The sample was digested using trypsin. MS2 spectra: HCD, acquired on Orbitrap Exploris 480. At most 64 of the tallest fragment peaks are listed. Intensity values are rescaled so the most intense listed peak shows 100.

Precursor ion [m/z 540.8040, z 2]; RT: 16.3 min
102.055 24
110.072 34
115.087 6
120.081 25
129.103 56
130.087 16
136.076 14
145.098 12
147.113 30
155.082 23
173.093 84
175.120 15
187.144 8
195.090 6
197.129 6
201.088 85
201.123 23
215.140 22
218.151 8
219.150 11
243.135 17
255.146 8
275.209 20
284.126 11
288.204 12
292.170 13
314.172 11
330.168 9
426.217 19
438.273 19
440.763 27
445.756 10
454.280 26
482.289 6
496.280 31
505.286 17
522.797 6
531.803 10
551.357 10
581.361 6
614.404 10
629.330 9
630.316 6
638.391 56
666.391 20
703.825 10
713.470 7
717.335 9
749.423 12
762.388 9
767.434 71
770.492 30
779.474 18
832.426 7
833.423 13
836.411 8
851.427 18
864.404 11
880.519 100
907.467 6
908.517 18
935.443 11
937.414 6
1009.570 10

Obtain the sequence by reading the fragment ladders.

Neutral precursor mass: 1079.593 Da, from m/z 540.8040 at charge 2+.

Take water plus a proton (19.018) as the start and read the y series from the C-terminus:
y1 147.113: +128.095 = K
y2 275.209: +128.096 = K
y3 438.273: +163.064 = Y
y4 551.357: +113.084 = L/I
y5 638.391: +87.034 = S
y6 767.434: +129.043 = E
y7 880.519: +113.085 = L/I
y8 1009.570: +129.051 = E
What remains between the final y ion and the whole peptide (MH+)? 71.03 = A

The b series goes from the N-terminus, and its starting value is a proton (1.007):
b2 201.088: +200.081 = perhaps A + E, or C + P (order unknown)
b3 314.172: +113.084 = L/I

Matched peptide: AELESLYKK. Calculated mass: 1079.586 Da. The ladders do not distinguish L from I.

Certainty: 0.99
Annotated peaks: 102.06 (immonium E); 129.10 (y1-H2O); 130.09 (y1-NH3); 136.08 (immonium Y); 147.11 (y1); 173.09 (a2); 201.09 (b2); 201.12 (internal SL); 215.14 (internal EL-CO); 243.14 (internal EL); 275.21 (y2); 292.17 (internal YK); 314.17 (b3); 330.17 (internal LES); 438.27 (y3); 440.76 (y7++); 496.28 (y8-H2O++); 505.29 (y8++); 531.80 (precursor-H2O++); 551.36 (y4); 638.39 (y5); 749.42 (y6-H2O); 767.43 (y6); 880.52 (y7); 1009.57 (y8)